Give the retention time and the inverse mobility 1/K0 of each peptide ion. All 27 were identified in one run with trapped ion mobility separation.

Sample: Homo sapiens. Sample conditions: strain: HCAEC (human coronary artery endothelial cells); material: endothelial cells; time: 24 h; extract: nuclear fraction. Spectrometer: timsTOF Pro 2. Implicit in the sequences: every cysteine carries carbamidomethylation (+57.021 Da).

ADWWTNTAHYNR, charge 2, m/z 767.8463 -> 1/K0 1.031, RT 20.8 min
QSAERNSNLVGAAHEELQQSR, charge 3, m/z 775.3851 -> 1/K0 1.005, RT 15.0 min
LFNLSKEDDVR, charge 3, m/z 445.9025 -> 1/K0 0.759, RT 19.7 min
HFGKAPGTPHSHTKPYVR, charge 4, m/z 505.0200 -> 1/K0 0.855, RT 7.8 min
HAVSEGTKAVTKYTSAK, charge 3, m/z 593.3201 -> 1/K0 0.875, RT 8.8 min
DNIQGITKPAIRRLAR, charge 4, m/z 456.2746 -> 1/K0 0.751, RT 17.5 min
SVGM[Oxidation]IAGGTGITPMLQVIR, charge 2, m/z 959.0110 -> 1/K0 1.137, RT 44.6 min
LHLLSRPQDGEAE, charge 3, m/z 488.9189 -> 1/K0 0.746, RT 16.0 min
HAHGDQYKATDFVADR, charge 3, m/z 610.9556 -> 1/K0 0.898, RT 10.8 min
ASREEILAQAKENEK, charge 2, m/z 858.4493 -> 1/K0 1.041, RT 9.9 min
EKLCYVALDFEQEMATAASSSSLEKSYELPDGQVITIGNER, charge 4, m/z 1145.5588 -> 1/K0 1.063, RT 50.5 min
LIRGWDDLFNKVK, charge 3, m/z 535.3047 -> 1/K0 0.828, RT 34.9 min
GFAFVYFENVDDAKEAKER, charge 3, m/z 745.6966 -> 1/K0 0.936, RT 34.2 min
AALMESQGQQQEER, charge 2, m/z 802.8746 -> 1/K0 1.006, RT 10.4 min
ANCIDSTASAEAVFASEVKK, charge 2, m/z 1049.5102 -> 1/K0 1.258, RT 30.2 min
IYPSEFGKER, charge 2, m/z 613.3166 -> 1/K0 0.950, RT 12.9 min
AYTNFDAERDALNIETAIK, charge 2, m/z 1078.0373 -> 1/K0 1.246, RT 38.0 min
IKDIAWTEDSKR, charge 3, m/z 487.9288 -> 1/K0 0.791, RT 12.2 min
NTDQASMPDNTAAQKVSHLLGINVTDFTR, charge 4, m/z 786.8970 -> 1/K0 0.955, RT 44.8 min
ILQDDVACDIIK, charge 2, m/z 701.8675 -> 1/K0 0.979, RT 32.2 min
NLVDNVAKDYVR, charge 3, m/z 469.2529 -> 1/K0 0.803, RT 25.4 min
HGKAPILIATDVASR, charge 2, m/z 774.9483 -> 1/K0 1.054, RT 18.8 min
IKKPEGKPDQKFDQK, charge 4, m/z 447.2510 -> 1/K0 0.788, RT 7.4 min
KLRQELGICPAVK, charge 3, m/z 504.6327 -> 1/K0 0.869, RT 14.5 min
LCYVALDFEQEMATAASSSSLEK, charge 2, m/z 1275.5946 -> 1/K0 1.295, RT 48.7 min
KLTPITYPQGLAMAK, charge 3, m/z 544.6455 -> 1/K0 0.883, RT 29.5 min
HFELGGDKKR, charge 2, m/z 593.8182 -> 1/K0 0.940, RT 7.2 min